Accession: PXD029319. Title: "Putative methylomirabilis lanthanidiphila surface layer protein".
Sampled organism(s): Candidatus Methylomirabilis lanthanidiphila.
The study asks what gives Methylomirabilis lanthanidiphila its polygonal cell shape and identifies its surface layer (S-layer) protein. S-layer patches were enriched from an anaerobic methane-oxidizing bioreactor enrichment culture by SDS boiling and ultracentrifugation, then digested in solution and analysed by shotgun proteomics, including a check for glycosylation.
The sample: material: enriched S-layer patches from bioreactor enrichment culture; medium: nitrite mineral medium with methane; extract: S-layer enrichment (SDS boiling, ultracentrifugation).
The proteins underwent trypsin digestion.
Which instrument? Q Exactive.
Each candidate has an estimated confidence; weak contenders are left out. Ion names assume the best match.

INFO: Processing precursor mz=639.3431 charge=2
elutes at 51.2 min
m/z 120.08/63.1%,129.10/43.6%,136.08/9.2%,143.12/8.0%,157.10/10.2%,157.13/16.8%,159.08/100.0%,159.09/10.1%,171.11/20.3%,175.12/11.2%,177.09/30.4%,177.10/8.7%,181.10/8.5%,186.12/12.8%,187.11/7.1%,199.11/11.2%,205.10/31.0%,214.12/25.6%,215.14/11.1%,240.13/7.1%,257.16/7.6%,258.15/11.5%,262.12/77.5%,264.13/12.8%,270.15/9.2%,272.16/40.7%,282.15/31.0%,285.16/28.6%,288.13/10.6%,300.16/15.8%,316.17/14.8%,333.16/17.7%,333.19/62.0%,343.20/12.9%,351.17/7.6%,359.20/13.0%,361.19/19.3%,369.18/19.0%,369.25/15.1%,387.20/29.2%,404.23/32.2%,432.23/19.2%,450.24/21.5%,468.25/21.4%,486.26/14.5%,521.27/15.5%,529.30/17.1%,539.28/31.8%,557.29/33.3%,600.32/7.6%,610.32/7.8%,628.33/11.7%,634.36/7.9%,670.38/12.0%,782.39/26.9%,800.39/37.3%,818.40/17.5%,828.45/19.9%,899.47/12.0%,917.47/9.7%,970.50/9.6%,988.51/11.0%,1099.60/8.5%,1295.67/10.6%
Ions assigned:
- imm F, 120.08
- GV-CO internal, 129.10
- VA-CO internal, 143.12
- GV internal, 157.10
- y2-H2O, 159.08
- VA internal, 171.11
- y2, 177.09
- a2, 177.10
- PT-H2O internal, 181.10
- SV internal, 187.11
- PT internal, 199.11
- b2, 205.10
- GGV internal, 214.12
- SVA-H2O internal, 240.13
- SVA internal, 258.15
- b3, 262.12
- APT internal, 270.15
- y3-H2O, 272.16
- PTT-H2O internal, 282.15
- GGVA internal, 285.16
- PTT internal, 300.16
- a4, 333.19
- y4-H2O, 343.20
- b4, 361.19
- a5, 404.23
- b5, 432.23
- PTTSV internal, 486.26
- y6-H2O, 529.30
- PTTSVA internal, 557.29
- b9-H2O, 800.39
- b9, 818.40
- y9-H2O, 828.45
- b10-H2O, 899.47
- b10, 917.47
- b11-H2O, 970.50
- b11, 988.51
Leading candidate: FGGVAPTTSVALGT 0.99
Mods: none; Theoretical neutral mass: 1276.6663 Da; Error: +4.2 ppm; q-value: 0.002; From protein: IPTL-CTERM protein sorting domain-containing protein (MELA_00855, A0A564ZIL9); Taxon: Candidatus Methylomirabilis; Precursor neutral mass: 1276.672 Da; Residues whose order the peaks leave open: F1-G2, P6-S9, G13-T14